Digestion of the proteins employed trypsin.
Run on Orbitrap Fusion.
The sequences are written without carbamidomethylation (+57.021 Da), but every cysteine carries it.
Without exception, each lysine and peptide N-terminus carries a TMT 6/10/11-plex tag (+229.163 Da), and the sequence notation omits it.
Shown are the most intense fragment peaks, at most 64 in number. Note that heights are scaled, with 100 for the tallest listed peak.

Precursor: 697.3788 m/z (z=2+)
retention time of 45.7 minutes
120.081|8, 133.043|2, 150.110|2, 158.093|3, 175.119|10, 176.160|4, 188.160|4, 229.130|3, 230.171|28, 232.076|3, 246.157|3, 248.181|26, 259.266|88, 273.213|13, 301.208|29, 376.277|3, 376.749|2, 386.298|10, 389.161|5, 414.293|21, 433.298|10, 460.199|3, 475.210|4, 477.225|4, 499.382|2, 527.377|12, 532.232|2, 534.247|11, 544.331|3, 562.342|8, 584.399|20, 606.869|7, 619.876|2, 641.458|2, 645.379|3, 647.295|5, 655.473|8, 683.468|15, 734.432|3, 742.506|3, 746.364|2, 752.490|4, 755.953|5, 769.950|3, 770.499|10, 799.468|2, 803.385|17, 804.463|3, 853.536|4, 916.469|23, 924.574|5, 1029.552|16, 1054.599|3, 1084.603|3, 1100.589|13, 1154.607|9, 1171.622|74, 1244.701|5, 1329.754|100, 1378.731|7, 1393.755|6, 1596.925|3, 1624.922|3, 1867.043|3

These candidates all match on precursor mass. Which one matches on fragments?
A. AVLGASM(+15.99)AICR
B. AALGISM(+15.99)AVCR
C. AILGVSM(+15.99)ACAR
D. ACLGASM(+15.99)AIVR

Candidate C.

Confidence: 99%
Fragment matches: y(1) at 175.119; y(2) at 246.157; y(4) at 477.225; b(1) at 301.208; b(2) at 414.293; b(3) at 527.377; b(4) at 584.399; b(5) at 683.468; b(6) at 770.499; y(1)-NH3 at 158.093; y(2)-NH3 at 229.130; y(3)-NH3 at 389.161; y(4)-NH3 at 460.199; y(6)-CH4SO at 647.295; y(7)-CH4SO at 746.364; y(8)-CH4SO at 803.385; y(9)-CH4SO at 916.469; y(10)-CH4SO at 1029.552; b(6)-H2O at 752.490; b(7)-CH4SO at 853.536; b(8)-CH4SO at 924.574; b(9)-CH4SO at 1084.603; a(1) at 273.213; a(2) at 386.298; a(3) at 499.382; a(5) at 655.473; a(6) at 742.506; p at 1393.755; Imm-C(cam) at 133.043; cleaved tag at 230.171